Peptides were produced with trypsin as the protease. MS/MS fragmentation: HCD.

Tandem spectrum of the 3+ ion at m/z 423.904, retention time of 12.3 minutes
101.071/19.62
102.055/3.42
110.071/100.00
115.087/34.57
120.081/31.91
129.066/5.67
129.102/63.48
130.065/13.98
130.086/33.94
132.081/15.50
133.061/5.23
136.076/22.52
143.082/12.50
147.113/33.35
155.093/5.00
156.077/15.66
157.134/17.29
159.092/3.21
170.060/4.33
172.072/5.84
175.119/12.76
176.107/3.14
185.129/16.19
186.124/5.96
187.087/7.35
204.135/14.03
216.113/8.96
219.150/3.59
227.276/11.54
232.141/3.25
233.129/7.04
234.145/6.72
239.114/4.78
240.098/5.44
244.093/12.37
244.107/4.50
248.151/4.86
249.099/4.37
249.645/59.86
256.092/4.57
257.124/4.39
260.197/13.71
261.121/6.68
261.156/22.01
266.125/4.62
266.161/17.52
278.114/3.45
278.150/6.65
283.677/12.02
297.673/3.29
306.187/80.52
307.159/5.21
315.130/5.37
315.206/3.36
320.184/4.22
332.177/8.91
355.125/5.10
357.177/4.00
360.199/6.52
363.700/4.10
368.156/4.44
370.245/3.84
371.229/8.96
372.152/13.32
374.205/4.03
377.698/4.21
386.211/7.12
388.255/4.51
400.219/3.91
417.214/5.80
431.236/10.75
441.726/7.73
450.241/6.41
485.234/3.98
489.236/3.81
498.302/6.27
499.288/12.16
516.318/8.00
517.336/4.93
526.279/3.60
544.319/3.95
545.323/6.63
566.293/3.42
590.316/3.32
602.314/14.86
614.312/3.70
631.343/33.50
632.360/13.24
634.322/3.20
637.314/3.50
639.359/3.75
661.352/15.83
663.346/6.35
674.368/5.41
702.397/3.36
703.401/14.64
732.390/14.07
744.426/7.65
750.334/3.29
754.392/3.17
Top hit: HKPYLDQQLK
Chance of being right: 50%
Close rivals: HKPYLDQQIK (prob. 50%)
Observed mass: 1268.690 Da
Interpreted peaks for the first candidate:
m/z 147.113: y1
m/z 260.197: y2
m/z 388.255: y3
m/z 516.318: y4
m/z 631.343: y5
m/z 744.426: y6
m/z 266.161: b2
m/z 526.279: b4
m/z 639.359: b5
m/z 320.184: b5²⁺
m/z 754.392: b6
m/z 377.698: b6²⁺
m/z 441.726: b7²⁺
m/z 129.102: y1-H2O
m/z 130.086: y1-NH3
m/z 370.245: y3-H2O
m/z 371.229: y3-NH3
m/z 498.302: y4-H2O
m/z 499.288: y4-NH3
m/z 614.312: y5-NH3
m/z 248.151: b2-H2O
m/z 357.177: internal LDQ
m/z 372.152: internal DQQ
m/z 374.205: internal PYL
m/z 485.234: internal LDQQ
m/z 489.236: internal PYLD
m/z 101.071: imm. Q
m/z 110.071: imm. H
m/z 136.076: imm. Y